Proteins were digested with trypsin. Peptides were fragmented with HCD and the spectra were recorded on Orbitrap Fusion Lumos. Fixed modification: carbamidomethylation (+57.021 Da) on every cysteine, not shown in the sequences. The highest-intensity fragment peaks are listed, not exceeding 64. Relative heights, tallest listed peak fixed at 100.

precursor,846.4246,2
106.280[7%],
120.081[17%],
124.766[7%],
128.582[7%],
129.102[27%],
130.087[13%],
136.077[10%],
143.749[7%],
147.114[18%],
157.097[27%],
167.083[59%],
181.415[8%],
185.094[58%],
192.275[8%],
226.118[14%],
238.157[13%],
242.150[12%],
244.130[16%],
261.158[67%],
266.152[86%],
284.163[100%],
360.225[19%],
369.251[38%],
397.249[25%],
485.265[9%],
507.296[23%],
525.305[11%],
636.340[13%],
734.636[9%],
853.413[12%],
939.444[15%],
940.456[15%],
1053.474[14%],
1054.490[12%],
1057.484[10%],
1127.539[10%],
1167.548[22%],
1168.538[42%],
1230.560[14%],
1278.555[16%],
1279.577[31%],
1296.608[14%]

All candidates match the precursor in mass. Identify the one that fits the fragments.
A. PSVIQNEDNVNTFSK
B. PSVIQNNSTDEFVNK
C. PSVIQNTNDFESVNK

B; PSVIQNNSTDEFVNK. Count of matched b and y ions: 7 for A, 11 for B and 9 for C.

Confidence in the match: very high, 99%
Fragment assignments:
  120.081 imm. F
  129.102 y1-H2O
  130.087 y1-NH3
  147.114 y1
  157.097 a2
  167.083 b2-H2O
  185.094 b2
  242.150 int IQ
  244.130 y2-NH3
  261.158 y2
  266.152 b3-H2O
  284.163 b3
  360.225 y3
  369.251 a4
  397.249 b4
  507.296 y4
  525.305 b5
  636.340 y5
  939.444 y8
  940.456 y8 isotope
  1167.548 y10
  1168.538 b11-NH3
  1278.555 y11-NH3